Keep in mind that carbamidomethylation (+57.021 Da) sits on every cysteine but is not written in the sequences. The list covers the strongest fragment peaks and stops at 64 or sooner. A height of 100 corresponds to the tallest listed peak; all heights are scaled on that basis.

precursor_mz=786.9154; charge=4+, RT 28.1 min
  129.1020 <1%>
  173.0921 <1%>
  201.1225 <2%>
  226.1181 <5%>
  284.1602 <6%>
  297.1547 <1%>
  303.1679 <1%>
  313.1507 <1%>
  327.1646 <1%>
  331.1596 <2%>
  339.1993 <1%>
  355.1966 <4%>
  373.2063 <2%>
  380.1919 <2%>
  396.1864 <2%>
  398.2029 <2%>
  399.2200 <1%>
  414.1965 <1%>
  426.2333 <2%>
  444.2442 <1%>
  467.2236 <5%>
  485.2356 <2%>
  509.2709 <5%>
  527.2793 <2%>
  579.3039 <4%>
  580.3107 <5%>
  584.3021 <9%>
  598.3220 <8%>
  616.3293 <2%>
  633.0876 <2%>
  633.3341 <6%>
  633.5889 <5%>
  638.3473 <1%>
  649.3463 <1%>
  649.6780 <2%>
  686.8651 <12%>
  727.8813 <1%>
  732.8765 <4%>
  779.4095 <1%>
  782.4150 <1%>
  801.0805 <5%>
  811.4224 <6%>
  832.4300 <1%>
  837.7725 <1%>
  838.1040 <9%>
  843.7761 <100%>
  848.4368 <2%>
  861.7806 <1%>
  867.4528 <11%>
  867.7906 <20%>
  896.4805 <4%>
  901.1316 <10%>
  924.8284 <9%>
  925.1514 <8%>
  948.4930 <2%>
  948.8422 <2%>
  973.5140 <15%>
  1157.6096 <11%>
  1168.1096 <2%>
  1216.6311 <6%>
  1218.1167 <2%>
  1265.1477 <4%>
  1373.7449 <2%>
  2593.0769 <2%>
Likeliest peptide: LSTAATAPPSSSKPGPPPQSKPNSSFRPPQK (confidence 90%)
Chemical formula: C138H222N40O44 | Theoretical neutral mass: 3143.6364 Da | Error: -1.2 ppm | From protein: Serine/threonine-protein kinase PAK 6 (PAK6, Q9NQU5) | Residues: 266-296 | Residues the ladder does not order: L1-S2, S10-K13, P14-G15, P16-Q19, S20-K21, P22-P28, P29-K31
Annotated peaks:
- y24³⁺, 843.78
- y25³⁺ isotope, 867.79
- y18²⁺, 973.51
- y12²⁺, 686.87
- y10, 1157.61
- y25³⁺, 867.45
- y26³⁺, 901.13
- y27³⁺, 924.83
- PPSSSK internal, 584.30
- b28³⁺, 925.15
- b7-H2O, 598.32
- y23³⁺, 811.42
- y23²⁺, 1216.63
- b3-H2O, 284.16
- PQ internal, 226.12
- y10²⁺, 579.30
- y16²⁺, 896.48
- b4-H2O, 355.20
- y24²⁺, 1265.15
- y22²⁺, 1168.11
- b6-H2O, 527.28
- y18³⁺ isotope, 649.68
- b5-H2O, 426.23
- b2, 201.12
- b7, 616.33
- y28³⁺, 948.49
- STAA internal, 331.16
- b4, 373.21
- SSK internal, 303.17
- y1-H2O, 129.10
- y18³⁺, 649.35
- b5, 444.24
- TA internal, 173.09
- precursor-H2O⁴⁺, 782.42
- PQS internal, 313.15

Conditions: The sample material stems from Homo sapiens. Fragmentation by HCD.